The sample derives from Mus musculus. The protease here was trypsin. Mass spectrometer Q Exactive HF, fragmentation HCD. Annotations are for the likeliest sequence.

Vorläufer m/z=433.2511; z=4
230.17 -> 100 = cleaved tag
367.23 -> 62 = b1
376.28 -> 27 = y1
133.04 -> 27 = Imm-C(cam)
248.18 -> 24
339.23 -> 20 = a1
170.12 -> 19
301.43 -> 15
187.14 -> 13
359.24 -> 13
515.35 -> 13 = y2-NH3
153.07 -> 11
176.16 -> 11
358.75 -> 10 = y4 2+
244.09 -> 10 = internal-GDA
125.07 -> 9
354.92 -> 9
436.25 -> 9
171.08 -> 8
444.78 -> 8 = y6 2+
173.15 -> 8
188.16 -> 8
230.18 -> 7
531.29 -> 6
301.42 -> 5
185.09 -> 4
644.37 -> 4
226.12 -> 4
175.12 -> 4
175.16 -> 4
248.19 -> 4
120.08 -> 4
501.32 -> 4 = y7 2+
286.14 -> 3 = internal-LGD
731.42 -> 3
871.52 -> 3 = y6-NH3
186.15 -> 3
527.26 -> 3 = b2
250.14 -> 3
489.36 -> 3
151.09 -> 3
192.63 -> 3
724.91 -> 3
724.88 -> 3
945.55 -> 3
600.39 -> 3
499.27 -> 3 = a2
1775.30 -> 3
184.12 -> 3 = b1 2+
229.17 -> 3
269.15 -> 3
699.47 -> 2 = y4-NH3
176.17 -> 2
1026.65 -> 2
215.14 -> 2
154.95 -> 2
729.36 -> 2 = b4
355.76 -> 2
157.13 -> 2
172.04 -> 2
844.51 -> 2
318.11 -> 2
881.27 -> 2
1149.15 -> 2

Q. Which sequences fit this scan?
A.
1) [TMT6plex]-HC[Carbamidomethyl]TTLGDALRK[TMT6plex] (confidence 99%)

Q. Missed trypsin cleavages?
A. Missed after R10; count 1.